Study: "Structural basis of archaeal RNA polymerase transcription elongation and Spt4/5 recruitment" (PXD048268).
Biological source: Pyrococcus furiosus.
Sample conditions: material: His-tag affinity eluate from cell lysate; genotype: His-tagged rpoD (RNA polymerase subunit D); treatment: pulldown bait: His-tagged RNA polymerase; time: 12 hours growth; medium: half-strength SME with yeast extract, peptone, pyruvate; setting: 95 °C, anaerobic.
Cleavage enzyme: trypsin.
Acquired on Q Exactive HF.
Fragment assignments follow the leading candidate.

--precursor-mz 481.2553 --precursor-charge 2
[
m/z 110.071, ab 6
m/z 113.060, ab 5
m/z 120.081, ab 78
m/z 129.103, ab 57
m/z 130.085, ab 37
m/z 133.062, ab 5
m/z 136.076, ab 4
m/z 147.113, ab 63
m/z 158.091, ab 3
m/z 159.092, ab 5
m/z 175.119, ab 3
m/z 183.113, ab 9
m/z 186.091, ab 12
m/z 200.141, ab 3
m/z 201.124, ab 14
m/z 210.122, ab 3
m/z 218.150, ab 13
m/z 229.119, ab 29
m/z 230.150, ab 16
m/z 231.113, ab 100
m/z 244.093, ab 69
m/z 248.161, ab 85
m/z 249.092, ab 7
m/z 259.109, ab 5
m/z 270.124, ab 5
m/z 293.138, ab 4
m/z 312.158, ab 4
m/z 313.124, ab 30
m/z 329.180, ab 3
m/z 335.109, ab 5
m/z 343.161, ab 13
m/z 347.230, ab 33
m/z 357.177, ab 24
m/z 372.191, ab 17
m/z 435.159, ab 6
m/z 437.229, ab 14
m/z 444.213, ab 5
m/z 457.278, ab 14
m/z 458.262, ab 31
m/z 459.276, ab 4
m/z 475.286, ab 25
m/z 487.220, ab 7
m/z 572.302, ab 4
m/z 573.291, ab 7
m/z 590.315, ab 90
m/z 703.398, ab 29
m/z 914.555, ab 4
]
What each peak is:
y1: 147.113
y2: 248.161
y3: 347.230
y4: 475.286
y5: 590.315
y6: 703.398
b2: 259.109
b3: 372.191
b4: 487.220
y1-18: 129.103
y1-17: 130.085
y2-18: 230.150
y4-18: 457.278
y4-17: 458.262
y5-18: 572.302
y5-17: 573.291
a2: 231.113
int(VT-18): 183.113
int(VT): 201.124
int(LD): 229.119
int(DQ): 244.093
int(QVT): 329.180
int(DQV): 343.161
int(LDQ): 357.177
int(DQVT): 444.213
imm F: 120.081
Peptide call: (pyro)-QFLDQVTK
Chance of being right: 99%
Close rivals: nothing close
Formula: C44H68N10O14
Mass error: +4.6 ppm
Backbone bonds with an ion: 6 of 7
Order not shown by the fragments: Q1-F2